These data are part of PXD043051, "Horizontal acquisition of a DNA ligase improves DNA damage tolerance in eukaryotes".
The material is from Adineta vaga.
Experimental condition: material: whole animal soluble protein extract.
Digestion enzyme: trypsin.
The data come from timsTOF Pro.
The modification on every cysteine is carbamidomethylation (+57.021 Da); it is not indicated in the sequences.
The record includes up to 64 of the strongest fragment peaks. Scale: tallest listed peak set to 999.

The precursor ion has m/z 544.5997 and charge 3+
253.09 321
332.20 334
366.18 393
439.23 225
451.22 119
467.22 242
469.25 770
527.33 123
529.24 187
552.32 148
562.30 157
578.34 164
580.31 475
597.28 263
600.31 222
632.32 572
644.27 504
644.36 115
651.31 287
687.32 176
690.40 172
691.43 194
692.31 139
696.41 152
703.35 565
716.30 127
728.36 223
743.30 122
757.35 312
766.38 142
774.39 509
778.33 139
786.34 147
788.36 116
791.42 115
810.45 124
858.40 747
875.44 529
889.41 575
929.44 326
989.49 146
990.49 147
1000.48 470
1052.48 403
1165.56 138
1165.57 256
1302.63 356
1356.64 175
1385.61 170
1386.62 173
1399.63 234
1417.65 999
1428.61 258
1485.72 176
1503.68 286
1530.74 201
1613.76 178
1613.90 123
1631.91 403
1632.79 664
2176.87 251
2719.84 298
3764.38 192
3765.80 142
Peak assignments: {"y3 +GQK": 332.20, "y4 +H": 469.25, "y5 +Y": 632.32, "y6 +A": 703.35, "y7 +A": 774.39, "y8 +D": 889.41, "y9 +Y": 1052.48, "y10 +L": 1165.56, "y11 +H": 1302.63, "y12 +D": 1417.65, "y13 +I": 1530.74, "b4": 467.22, "b5 +L": 580.31, "b7 +YD": 858.40, "b8 +A": 929.44, "b9 +A": 1000.48, "y7-NH3": 757.35, "y12-H2O": 1399.63, "b5-H2O": 562.30, "a4": 439.23, "a5": 552.32, "internal-DH": 253.09, "internal-IDH": 366.18}
Ranked matches:
1. TIDHLYDAAYHGQK: 99%
Mods: none
Molecular formula: C73H106N20O23
Calculated mass: 1630.7740 Da
Precursor mass error: +2.0 ppm
Share of listed intensity explained: 52%
Cleavages seen: 11 of 13
Residues the ladder does not order: G12-K14
Further peaks fit a co-eluting peptide: KAHALGLMNTHIPTK (3+), giving b6 578.34, b7 691.43, y6 696.41, y7 810.45